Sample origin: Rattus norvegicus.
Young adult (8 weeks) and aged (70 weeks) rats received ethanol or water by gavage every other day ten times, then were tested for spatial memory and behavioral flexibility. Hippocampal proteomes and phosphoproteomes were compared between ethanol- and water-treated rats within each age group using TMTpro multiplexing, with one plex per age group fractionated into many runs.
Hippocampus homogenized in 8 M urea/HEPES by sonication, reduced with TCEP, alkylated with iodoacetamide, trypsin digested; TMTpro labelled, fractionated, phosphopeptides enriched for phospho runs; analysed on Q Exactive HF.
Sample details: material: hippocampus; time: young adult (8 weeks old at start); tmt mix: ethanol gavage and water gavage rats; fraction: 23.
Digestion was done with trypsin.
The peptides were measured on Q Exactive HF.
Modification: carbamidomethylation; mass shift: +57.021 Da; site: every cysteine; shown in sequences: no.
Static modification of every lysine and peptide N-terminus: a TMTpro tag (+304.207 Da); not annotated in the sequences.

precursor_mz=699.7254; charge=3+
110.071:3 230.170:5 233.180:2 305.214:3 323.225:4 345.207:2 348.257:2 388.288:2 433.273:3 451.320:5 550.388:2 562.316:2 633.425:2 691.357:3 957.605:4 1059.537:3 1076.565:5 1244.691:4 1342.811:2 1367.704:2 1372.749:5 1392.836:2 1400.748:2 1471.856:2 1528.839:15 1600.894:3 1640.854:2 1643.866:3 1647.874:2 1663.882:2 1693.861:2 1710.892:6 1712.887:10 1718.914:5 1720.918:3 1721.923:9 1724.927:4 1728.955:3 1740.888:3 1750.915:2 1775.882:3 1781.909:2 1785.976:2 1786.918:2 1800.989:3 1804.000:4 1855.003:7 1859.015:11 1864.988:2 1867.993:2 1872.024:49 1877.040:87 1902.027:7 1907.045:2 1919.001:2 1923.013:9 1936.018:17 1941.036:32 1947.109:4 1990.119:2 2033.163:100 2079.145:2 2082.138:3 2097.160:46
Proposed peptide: QEETQRPVQM(+15.99)VK
ID confidence: good
PTMs: oxidation on M10; Calculated mass: 2096.1545 Da; Precursor mass error: -0.1 ppm; Matched intensity: 17%; Bonds covered: 7 of 11; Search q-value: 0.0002; Organism: Rattus norvegicus; Order not shown by the fragments: T4-R6, P7-Q9
Peak identities: 305.21 intact tag | 433.27 b1 | 451.32 y1 | 550.39 y2 | 562.32 b2 | 633.43 y3-CH4SO | 691.36 b3 | 957.61 y6-CH4SO | 1059.54 b6-NH3 | 1076.57 b6 | 1342.81 y9-CH4SO | 1372.75 a9 | 1400.75 b9 | 1471.86 y10-CH4SO | 1600.89 y11-CH4SO | 1647.87 y11-NH3 | 2097.16 prec